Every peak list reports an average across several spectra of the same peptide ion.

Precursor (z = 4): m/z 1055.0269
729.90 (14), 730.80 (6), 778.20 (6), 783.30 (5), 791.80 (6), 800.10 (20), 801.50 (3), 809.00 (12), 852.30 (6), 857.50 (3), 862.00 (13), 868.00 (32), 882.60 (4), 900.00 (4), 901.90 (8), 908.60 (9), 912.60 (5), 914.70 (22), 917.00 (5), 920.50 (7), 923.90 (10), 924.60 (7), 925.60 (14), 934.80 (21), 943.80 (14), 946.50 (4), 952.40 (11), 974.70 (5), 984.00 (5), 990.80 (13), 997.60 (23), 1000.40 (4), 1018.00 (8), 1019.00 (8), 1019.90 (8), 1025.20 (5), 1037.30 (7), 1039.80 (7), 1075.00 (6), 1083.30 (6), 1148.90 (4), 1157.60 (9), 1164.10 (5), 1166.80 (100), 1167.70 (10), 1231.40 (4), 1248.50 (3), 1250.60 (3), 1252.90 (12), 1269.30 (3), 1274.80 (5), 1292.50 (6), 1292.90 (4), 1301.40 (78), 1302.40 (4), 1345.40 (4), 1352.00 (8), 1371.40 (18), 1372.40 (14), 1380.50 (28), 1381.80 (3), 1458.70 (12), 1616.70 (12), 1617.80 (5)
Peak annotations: {"729.90": "b13^2", "809.00": "b15^2", "857.50": "b16^2", "868.00": "y27^3", "912.60": "y9", "943.80": "b18^2", "997.60": "b9", "1018.00": "y21^2", "1157.60": "y24-H2O^2", "1166.80": "y24^2", "1252.90": "y26^2", "1301.40": "y27^2", "1352.00": "y28^2", "1371.40": "y29-H2O^2", "1380.50": "y29^2", "1458.70": "b13", "1616.70": "b15", "1617.80": "b15 iso1"}
Best candidate: DSNSQTHNISFNIGTPTAPTVSTGSPAVASLHDQVAAAISPR [0.90]
Modifications: none
Chemical formula: C179H286N54O64
Share of listed intensity explained: 54%
Cleavages seen: 8 of 41
Species: Schizosaccharomyces pombe
Order not fixed by the main ion series: D1-I9, S10-I13, T17-A18, P19-V21, S22-D33, Q34-R42

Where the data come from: This sample is of Schizosaccharomyces pombe origin. Fragmentation type: CID. Low-resolution MS/MS; allow 0.5 m/z on fragment masses.